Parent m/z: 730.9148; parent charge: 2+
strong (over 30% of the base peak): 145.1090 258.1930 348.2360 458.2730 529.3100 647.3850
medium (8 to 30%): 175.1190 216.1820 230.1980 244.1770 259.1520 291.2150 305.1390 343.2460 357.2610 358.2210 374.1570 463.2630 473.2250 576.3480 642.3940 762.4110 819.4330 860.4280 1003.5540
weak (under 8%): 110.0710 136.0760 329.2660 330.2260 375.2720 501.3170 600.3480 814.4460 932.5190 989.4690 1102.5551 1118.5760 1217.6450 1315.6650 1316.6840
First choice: [iTRAQ4plex]-VVDALGN[Deamidated]AIDGK[iTRAQ4plex] [99%]
Chemical formula: C58[13C]6H109N15[15N]2O21
Bonds covered: 11 of 11
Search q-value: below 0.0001
Source protein: ATP synthase F(1) complex subunit alpha, mitochondrial (Atp5f1a, Q03265)
Residues: 150-161
Observed mass: 1459.815 Da
Stretches of unproven order: none
Peak assignments: cleaved tag = 145.1090, a1 = 216.1820, b1 = 244.1770, y1 = 291.2150, y2-H2O = 330.2260, b2 = 343.2460, y2 = 348.2360, b3 = 458.2730, y3 = 463.2630, a4 = 501.3170, b4 = 529.3100, y4 = 576.3480, b5 = 642.3940, y5 = 647.3850, y6 = 762.4110, b7 = 814.4460, y7 = 819.4330, y8 = 932.5190, y9 = 1003.5540, y10 = 1118.5760, y11 = 1217.6450

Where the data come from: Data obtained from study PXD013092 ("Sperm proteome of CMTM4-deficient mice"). The analysed material came from Mus musculus. Experimental condition: material: sperm; itraq mix: Cmtm4 knockout and wild type. Digestion enzyme: trypsin. Spectra were acquired on Q Exactive.